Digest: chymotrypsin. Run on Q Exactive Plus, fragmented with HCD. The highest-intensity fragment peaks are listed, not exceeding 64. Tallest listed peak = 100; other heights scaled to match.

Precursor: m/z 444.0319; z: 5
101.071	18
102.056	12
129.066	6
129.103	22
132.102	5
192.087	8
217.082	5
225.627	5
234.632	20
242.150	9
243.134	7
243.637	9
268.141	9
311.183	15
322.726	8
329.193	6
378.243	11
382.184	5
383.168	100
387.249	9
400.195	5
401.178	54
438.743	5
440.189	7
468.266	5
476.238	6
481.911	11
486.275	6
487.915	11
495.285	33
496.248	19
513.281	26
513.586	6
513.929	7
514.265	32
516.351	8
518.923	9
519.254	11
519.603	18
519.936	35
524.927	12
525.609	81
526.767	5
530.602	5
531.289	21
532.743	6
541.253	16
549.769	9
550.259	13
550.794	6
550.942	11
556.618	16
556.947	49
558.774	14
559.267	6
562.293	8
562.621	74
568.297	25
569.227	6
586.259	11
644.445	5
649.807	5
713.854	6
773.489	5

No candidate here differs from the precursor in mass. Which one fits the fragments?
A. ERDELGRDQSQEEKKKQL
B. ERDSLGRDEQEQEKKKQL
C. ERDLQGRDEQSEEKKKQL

The answer is ERDLQGRDEQSEEKKKQL, option C. b and y ions that find a matching peak: 8 for A, 7 for B and 12 for C.

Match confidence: very strong, 99%
Annotation: 101.071 [immonium Q], 102.056 [a1], 132.102 [y1], 192.087 [b3-H2O++], 217.082 [internal SE], 242.150 [y2-H2O], 243.134 [y2-NH3], 268.141 [b2-H2O], 322.726 [y5++], 378.243 [y6-H2O++], 383.168 [b3-H2O], 387.249 [y6++], 401.178 [b3], 486.275 [y8-H2O++], 495.285 [y8++], 496.248 [b4-H2O], 513.281 [internal RDLQ], 514.265 [b4], 516.351 [y4], 525.609 [y13+++], 541.253 [b9-H2O++], 550.259 [b9++], 568.297 [y14+++], 644.445 [y5], 773.489 [y6]